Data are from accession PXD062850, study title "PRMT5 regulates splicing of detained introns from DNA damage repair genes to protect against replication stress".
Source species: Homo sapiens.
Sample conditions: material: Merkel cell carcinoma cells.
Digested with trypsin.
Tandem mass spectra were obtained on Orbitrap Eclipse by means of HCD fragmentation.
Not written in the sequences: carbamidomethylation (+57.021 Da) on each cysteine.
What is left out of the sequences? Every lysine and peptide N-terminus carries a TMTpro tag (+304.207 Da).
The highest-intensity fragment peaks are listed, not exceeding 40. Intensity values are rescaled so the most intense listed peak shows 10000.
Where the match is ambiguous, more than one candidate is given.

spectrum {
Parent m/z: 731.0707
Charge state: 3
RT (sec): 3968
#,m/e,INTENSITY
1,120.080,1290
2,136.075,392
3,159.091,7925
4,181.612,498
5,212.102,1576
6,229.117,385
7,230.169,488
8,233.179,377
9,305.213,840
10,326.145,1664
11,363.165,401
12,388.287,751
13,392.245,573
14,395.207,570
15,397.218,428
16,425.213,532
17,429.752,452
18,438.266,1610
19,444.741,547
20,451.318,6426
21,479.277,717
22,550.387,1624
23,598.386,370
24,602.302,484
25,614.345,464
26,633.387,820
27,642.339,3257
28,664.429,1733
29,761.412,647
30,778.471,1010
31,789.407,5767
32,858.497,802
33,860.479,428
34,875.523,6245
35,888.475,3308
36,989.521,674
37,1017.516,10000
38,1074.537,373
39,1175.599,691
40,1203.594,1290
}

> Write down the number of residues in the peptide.
The peptide has 13 residues.

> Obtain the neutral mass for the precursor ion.
The value is 2190.190 Da, the product of (m/z − 1.00728) and 3.

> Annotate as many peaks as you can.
{"451.318": "y1", "550.387": "y2", "664.429": "y3", "778.471": "y4", "875.523": "y5", "438.266": "y5++", "392.245": "b1", "479.277": "b2", "642.339": "b3", "789.407": "b4", "888.475": "b5", "1017.516": "b6", "1203.594": "b7", "858.497": "y5-NH3", "429.752": "y5-NH3++", "614.345": "a3", "761.412": "a4", "860.479": "a5", "989.521": "a6", "1175.599": "a7", "212.102": "internal PN", "229.117": "internal VE", "326.145": "internal PNN", "425.213": "internal PNNV", "120.080": "imm F", "136.075": "imm Y", "159.091": "imm W", "305.213": "tag ion"}

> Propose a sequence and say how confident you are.
SSYFVEWIPNNVK (prob. 99%)